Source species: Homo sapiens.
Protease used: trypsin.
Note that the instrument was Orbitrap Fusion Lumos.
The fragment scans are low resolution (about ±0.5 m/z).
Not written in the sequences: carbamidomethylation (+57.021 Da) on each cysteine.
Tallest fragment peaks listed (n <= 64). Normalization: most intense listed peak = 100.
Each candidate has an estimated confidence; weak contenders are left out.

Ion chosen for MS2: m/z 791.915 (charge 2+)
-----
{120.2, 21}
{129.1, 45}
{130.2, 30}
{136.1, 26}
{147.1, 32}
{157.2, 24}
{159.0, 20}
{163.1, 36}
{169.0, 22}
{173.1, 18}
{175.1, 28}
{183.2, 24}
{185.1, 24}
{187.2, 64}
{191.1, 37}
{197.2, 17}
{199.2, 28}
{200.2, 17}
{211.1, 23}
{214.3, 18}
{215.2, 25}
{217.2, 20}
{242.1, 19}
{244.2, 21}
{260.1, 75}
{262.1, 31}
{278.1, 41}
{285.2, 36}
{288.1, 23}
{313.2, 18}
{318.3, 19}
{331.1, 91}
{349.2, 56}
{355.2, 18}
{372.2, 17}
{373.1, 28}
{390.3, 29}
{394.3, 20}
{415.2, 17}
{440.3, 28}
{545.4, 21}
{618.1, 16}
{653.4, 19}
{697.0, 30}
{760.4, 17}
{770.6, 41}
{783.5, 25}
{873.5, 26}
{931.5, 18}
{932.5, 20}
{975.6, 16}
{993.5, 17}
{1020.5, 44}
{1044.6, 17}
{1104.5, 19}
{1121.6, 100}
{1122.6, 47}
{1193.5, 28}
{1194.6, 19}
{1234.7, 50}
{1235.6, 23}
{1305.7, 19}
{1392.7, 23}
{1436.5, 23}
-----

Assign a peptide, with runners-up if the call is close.
(carb)-FSALTFLRVDQDK
Chance of being right: 90%

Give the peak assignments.
147.1 [y1 +K], 262.1 [y2 +D], 390.3 [y3 +Q], 760.4 [y6 +RVD], 873.5 [y7 +L], 1020.5 [y8 +F], 1121.6 [y9 +T], 1234.7 [y10 +L], 618.1 [y10++], 1305.7 [y11 +A], 653.4 [y11++], 1392.7 [y12 +S], 697.0 [y12++], 191.1 [b1 +(carb)-F], 278.1 [b2 +S], 349.2 [b3 +A], 1193.5 [b10], 129.1 [y1-H2O], 244.2 [y2-H2O], 372.2 [y3-H2O], 373.1 [y3-NH3], 1104.5 [y9-NH3], 260.1 [b2-H2O], 331.1 [b3-H2O], 545.4 [b5-H2O], 163.1 [a1], 120.2 [F immonium], 1122.6 [y9 isotope], 1194.6 [b10 isotope], 1235.6 [y10 isotope]

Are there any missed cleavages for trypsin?
The sequence shows 1: after R8.

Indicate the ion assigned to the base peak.
The signal at m/z 1121.6 corresponds to y9, namely the last 9 residues (TFLRVDQDK), charge 1+.

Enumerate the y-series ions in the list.
y1, y2, y3, y6, y7, y8, y9, y10, y11 and y12.